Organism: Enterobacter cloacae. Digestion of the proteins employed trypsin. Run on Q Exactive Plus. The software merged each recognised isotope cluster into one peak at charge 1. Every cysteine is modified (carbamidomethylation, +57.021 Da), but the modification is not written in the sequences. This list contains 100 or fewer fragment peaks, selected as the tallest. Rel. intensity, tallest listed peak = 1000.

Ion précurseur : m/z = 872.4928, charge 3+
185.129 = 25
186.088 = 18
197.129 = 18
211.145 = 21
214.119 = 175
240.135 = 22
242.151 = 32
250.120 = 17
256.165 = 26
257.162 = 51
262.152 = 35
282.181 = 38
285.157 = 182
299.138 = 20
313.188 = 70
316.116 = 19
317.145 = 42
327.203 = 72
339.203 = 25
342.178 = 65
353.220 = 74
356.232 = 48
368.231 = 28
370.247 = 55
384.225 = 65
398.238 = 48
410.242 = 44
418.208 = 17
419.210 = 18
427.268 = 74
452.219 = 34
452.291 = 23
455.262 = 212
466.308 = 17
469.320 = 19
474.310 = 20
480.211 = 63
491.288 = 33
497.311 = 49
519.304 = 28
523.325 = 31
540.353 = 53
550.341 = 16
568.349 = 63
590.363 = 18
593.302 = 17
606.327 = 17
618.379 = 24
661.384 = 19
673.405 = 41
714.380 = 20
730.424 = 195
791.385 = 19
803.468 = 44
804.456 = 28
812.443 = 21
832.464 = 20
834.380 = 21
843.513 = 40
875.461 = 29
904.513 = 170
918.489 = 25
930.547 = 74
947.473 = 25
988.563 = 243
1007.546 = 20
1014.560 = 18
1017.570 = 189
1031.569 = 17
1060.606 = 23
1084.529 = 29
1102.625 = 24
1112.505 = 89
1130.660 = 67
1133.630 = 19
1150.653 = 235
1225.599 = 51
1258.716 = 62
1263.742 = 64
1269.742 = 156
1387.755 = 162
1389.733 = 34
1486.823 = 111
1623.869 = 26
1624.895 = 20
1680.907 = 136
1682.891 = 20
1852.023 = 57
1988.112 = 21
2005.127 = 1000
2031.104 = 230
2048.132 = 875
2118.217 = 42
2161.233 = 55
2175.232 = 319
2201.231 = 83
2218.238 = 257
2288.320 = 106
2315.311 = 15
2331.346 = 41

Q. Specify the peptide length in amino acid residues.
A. The peptide has 27 residues.

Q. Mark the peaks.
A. 262.152 (y_2 +SR); 474.310 (y_4 +LV); 673.405 (y_7 +GAA); 730.424 (y_8 +G); 843.513 (y_9 +L); 930.547 (y_10 +S); 1017.570 (y_11 +S); 1130.660 (y_12 +L); 1258.716 (y_13 +Q); 1387.755 (y_14 +E); 1486.823 (y_15 +V); 1623.869 (y_16 +H); 812.443 (y_16^2+); 1680.907 (y_17 +G); 1852.023 (y_18 +K[Carbamyl]); 2048.132 (y_20 +PV); 2161.233 (y_21 +I); 2218.238 (y_22 +G); 2331.346 (y_23 +L); 214.119 (b_3 +AAA); 285.157 (b_4 +A); 398.238 (b_5 +L); 455.262 (b_6 +G); 568.349 (b_7 +I); 2031.104 (y_20-NH3); 2201.231 (y_22-NH3); 550.341 (b_7-H2O); 257.162 (a_4); 370.247 (a_5); 427.268 (a_6); 540.353 (a_7); 185.129 (int AL); 186.088 (int GGA); 197.129 (int PV); 211.145 (int IP); 242.151 (int QL); 256.165 (int AAL); 313.188 (int AALG); 327.203 (int AAAL); 368.231 (int PVK[Carbamyl]); 661.384 (int PVK[Carbamyl]GHV)

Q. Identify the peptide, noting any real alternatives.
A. AAAALGIPVK[Carbamyl]GHVEQLSSLGGAALVSR
How sure: 0.90